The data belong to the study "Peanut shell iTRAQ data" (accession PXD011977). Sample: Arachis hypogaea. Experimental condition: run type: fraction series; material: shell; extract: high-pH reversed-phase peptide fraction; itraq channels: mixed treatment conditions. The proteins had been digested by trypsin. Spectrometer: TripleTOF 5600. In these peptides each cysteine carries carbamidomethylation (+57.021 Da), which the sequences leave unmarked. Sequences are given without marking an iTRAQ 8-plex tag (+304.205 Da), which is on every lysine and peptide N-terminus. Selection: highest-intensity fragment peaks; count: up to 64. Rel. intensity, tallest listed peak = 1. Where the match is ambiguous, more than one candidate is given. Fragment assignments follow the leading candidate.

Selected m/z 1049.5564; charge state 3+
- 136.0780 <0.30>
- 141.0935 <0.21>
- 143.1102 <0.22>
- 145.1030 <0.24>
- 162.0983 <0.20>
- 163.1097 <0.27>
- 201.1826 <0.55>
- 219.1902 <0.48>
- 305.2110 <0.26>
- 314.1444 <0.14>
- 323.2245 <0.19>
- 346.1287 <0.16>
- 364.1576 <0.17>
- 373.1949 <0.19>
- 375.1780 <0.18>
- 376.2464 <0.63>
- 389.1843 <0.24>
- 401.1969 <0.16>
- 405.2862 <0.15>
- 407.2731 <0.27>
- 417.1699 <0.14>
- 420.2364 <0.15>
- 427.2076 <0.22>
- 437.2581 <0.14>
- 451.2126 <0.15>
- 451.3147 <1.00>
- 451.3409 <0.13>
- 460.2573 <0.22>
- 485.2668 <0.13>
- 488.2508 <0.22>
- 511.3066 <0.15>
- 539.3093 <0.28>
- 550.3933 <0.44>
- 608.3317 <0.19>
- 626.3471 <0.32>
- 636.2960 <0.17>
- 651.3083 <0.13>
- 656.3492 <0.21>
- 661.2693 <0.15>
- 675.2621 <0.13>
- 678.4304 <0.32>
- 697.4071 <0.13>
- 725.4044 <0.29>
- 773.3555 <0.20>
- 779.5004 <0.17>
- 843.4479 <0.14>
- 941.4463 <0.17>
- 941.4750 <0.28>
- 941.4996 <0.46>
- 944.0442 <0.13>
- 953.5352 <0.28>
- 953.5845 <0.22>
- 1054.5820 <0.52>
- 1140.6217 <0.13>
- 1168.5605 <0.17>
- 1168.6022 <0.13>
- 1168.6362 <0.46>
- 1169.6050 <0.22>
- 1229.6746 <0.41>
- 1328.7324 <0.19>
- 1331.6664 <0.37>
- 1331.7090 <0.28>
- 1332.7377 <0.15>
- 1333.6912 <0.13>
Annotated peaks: 451.3147 y1 | 376.2464 b1 | 1054.5820 b7 | 941.4996 b6 | 550.3933 y2 | 1229.6746 y9 | 1331.6664 b9 | 626.3471 b3 | 136.0780 Y immonium | 725.4044 b4 | 539.3093 b2 | 305.2110 whole tag | 488.2508 internal LNYP | 656.3492 y10-NH3++ | 608.3317 b3-H2O | 1328.7324 y10 | 779.5004 y5 | 1168.6022 b8 | 1140.6217 a8
Best match: AYSVTDLNYPSFGVVFESSTGAVK - secure
Modified residues: only the fixed ones; Chemical formula: C130[13C]14H220N32[15N]2O44; Error: +1.3 ppm; Bonds covered: 13 of 23; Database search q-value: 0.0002; Observed mass: 3145.647 Da